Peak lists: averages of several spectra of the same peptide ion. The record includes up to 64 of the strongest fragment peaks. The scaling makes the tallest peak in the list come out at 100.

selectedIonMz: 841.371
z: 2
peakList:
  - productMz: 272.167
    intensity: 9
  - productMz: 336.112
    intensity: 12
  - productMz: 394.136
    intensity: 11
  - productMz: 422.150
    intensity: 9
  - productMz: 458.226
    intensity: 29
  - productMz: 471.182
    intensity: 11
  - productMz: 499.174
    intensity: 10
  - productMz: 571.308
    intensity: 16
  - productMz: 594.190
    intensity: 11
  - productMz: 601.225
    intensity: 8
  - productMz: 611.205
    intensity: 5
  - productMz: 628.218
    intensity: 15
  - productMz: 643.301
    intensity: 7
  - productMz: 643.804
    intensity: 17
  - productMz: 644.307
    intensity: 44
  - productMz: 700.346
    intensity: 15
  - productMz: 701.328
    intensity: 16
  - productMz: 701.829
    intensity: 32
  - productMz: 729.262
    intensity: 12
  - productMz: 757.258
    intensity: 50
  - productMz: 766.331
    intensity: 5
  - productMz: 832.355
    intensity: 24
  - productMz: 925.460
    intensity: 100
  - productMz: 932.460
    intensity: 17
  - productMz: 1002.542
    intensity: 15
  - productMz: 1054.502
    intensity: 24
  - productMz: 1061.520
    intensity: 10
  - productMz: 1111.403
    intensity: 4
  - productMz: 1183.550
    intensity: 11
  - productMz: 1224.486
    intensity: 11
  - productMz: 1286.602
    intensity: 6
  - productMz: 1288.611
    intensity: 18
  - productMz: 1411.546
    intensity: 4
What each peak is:
272.167  y2 +PR
458.226  y4 +GE
571.308  y5 +I
700.346  y6 +E
925.460  y8 +PQ
1054.502  y9 +E
1183.550  y10 +E
336.112  b3 +YGD
499.174  b4 +Y
628.218  b5 +E
757.258  b6 +E
1111.403  b9 +PQE
1224.486  b10 +I
471.182  a4
729.262  a6
832.355  precursor-H2O++
422.150  int(YEE)
ID: YGDYEEPQEIGEPR [confident]
Molecular formula: C73H104N18O28 | Monoisotopic mass: 1680.7267 Da | Matched intensity: 62% | Order not fixed by the main ion series: Y1-D3, P7-Q8, G11-E12, P13-R14

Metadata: Derived from Zea mays. Ions fragmented via CID.